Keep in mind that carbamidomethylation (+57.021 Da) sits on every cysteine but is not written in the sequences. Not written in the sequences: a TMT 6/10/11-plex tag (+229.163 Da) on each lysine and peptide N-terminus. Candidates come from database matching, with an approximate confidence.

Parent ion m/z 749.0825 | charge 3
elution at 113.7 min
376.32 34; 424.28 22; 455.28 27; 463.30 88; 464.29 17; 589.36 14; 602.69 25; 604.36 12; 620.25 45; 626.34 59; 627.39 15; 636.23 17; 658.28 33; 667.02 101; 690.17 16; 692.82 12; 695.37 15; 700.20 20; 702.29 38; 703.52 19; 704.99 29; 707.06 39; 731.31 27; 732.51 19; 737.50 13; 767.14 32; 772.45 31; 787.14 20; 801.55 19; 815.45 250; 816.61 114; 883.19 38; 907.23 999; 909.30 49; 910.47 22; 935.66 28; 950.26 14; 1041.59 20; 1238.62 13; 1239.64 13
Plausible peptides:
1) LFVLLPEQS[+79.9663]PVSYSK (prob. 98%)
Modifications: phosphorylation on S9
Elemental formula: C97[13C]8H168N19[15N]2O30P
Calculated mass: 2244.2213 Da
Precursor mass error: +2.0 ppm
Explained intensity: 41%
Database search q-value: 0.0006
Order taken from the database: L1-L4, P6-E7, Q8-S9, P10-V11
Marked peaks:
376.32  y1
455.28  y6^2
463.30  y2
464.29  y2+i
602.69  y8^2
626.34  y3
627.39  y3+i
658.28  y9-H2O^2
667.02  y10-H3PO4^2 or y9^2
702.29  b4
767.14  b11^2
772.45  y11^2
815.45  b5
816.61  b5+i
909.30  y6
910.47  y6+i
935.66  b14^2
1041.59  b7
1238.62  b9-H3PO4

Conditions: The sample is from Homo sapiens. Digestion was done with trypsin. The instrument was Orbitrap Fusion Lumos, and the fragmentation method was CID. Low-resolution MS/MS; allow 0.5 m/z on fragment masses.